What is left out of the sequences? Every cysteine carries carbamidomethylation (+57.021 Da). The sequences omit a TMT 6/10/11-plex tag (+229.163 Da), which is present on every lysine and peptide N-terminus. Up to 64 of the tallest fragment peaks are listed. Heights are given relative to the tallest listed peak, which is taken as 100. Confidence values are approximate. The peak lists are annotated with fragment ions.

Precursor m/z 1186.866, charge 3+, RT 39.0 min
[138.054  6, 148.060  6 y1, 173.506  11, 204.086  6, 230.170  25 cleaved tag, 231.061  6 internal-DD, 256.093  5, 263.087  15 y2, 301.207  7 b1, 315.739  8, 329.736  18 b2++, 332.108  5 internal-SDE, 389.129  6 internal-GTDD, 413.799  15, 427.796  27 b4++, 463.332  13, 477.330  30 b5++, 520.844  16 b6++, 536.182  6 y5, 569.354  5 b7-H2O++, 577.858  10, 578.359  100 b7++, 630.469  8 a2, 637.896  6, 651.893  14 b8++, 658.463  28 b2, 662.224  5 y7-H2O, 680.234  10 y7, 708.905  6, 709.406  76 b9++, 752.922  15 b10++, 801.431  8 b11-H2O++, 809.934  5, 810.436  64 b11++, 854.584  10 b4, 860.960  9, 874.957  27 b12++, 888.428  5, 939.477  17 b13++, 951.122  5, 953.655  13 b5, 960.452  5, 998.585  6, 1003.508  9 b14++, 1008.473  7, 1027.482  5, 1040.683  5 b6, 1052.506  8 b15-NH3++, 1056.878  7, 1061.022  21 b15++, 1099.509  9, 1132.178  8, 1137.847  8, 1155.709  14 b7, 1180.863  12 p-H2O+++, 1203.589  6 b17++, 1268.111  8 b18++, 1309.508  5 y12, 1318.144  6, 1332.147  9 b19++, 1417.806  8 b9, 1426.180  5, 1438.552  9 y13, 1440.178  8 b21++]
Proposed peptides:
* AKPVVSDFDSDEEQDEREQSEGSGTDDE (0.99)
Intensity explained: 80%; Cleavages seen: 22 of 27; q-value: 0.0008; Protein match: SWI/SNF-related matrix-associated actin-dependent regulator of chromatin subfamily A member 2 (SMARCA2, P51531); Order taken from the database: P3-V4, S20-E21, G22-S23, G24-D26

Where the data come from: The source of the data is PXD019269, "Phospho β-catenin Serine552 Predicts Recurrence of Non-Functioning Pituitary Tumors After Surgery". Material from Homo sapiens was analysed. Sample details: material: pituitary tumour tissue; clinical group: non-functioning pituitary tumour; extract: TiO2 phosphopeptide enrichment; tmt channels: non-invasive/non-recurrent (126), invasive (127, 129), recurrent (130); fraction: bRPLC fraction 2. The protease used was trypsin. Spectra were acquired by HCD fragmentation; the instrument was LTQ Orbitrap.